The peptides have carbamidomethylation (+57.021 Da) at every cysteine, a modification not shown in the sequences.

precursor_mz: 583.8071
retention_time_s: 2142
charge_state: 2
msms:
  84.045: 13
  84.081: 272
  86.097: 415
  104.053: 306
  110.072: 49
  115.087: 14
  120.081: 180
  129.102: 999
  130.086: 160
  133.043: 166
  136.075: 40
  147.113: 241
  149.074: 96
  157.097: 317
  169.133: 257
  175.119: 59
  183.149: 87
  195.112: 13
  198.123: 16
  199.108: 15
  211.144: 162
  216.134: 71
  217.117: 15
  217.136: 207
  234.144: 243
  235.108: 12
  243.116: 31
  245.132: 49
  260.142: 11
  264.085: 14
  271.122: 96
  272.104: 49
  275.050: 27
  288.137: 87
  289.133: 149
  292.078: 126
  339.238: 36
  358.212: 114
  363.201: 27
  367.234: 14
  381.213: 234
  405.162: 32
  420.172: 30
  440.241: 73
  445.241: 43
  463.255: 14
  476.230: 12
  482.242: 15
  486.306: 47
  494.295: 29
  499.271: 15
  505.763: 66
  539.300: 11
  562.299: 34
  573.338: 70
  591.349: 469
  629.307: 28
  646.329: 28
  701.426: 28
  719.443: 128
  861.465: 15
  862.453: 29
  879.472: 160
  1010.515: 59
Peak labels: 147.11 -> y1+ | 234.14 -> y2+ | 381.21 -> y3+ | 494.30 -> y4+ | 591.35 -> y5+ | 719.44 -> y6+ | 879.47 -> y7+ | 440.24 -> y7++ | 1010.52 -> y8+ | 505.76 -> y8++ | 157.10 -> b1+ | 288.14 -> b2+ | 130.09 -> y1-NH3+ | 216.13 -> y2-H2O+ | 217.12 -> y2-NH3+ | 363.20 -> y3-H2O+ | 573.34 -> y5-H2O+ | 701.43 -> y6-H2O+ | 861.47 -> y7-H2O+ | 862.45 -> y7-NH3+ | 129.10 -> a1+ | 260.14 -> a2+ | 420.17 -> a3+ | 183.15 -> int(PI-CO) | 211.14 -> int(PI) | 235.11 -> int(FS) | 264.09 -> int(MC-CO) | 289.13 -> int(CK) | 292.08 -> int(MC) | 339.24 -> int(KPI) | 358.21 -> int(PIF) | 445.24 -> int(PIFS) | 486.31 -> int(KPIF) | 499.27 -> int(CKPI) | 84.08 -> imm. K-NH3 | 86.10 -> imm. L/I | 104.05 -> imm. M | 120.08 -> imm. F | 133.04 -> imm. C(cam)
Assignment: (+43.01)-LMCKPIFSK (prob. 0.99)
Formula: C52H87N13O13S2 | Monoisotopic mass: 1165.5988 Da | Mass error: +0.7 ppm | Matched intensity: 82% | Backbone bonds with an ion: 8 of 8 | Protein: Eukaryotic translation initiation factor 2 subunit 3 (EIF2S3, P41091) | Observed mass: 1165.600 Da | Stretches of unproven order: none

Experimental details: Taxonomy: Homo sapiens. The proteins underwent trypsin digestion. Tandem mass spectra were obtained by HCD.